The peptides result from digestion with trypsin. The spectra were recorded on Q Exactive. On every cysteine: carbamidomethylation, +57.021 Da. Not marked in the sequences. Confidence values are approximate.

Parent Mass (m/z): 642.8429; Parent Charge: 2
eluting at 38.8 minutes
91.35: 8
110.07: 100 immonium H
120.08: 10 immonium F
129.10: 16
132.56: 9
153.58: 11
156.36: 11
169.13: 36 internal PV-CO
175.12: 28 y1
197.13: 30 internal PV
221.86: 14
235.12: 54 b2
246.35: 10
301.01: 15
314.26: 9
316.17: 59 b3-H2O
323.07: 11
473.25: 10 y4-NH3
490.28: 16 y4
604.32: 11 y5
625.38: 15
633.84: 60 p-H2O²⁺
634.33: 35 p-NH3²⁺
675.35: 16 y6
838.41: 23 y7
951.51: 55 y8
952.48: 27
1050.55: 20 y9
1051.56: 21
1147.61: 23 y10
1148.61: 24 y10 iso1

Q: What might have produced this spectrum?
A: HPVIYANPAFR, almost certain

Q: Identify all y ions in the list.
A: y1, y4, y5, y6, y7, y8, y9 and y10.

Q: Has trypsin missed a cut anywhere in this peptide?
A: Zero.

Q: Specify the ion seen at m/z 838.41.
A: m/z 838.41 = y7; the last 7 residues (YANPAFR), charge 1+.

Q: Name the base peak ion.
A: The annotation at m/z 110.07 is immonium H, which stands for the immonium ion of histidine.